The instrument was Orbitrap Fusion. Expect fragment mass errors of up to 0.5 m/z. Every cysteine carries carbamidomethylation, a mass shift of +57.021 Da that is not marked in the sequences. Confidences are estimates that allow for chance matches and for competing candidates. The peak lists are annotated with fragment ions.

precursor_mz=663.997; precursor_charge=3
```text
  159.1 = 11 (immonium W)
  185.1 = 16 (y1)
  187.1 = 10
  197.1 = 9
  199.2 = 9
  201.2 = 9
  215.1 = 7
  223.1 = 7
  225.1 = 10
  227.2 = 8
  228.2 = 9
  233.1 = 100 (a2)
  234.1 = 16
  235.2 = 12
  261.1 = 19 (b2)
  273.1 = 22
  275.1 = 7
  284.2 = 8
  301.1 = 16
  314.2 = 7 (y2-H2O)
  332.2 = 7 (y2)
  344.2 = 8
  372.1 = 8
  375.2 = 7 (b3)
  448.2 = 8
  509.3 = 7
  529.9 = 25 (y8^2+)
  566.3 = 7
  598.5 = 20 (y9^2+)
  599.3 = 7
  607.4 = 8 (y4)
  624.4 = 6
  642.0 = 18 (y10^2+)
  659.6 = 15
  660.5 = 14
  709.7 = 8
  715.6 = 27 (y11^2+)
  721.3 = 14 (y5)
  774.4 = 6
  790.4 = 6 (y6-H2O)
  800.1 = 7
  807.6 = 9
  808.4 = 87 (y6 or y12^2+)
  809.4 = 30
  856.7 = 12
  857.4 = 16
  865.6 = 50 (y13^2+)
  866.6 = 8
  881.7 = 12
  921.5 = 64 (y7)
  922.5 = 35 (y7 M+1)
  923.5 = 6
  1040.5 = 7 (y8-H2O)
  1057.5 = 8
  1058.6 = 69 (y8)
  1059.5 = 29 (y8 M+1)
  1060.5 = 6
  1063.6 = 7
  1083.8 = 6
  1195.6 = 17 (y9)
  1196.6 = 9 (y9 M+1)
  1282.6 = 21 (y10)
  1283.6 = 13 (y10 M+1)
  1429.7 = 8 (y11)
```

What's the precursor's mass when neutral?
1988.969 Da, the result of (m/z minus 1.00728) times 3.

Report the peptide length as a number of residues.
Its length is 15 residues.

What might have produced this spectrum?
FINWFSHHLSNFQFR(+10.01) - confident, 99%

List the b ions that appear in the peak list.
b2 and b3.

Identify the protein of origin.
Nuclear cap-binding protein subunit 1 (NCBP1, Q09161), residues 413 to 427.

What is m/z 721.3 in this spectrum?
Peak m/z 721.3 -> y5: the last 5 residues (NFQFR), charge 1+.

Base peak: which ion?
The peak at m/z 233.1 is assigned to a2, which represents the first 2 residues (FI), charge 1+, minus CO.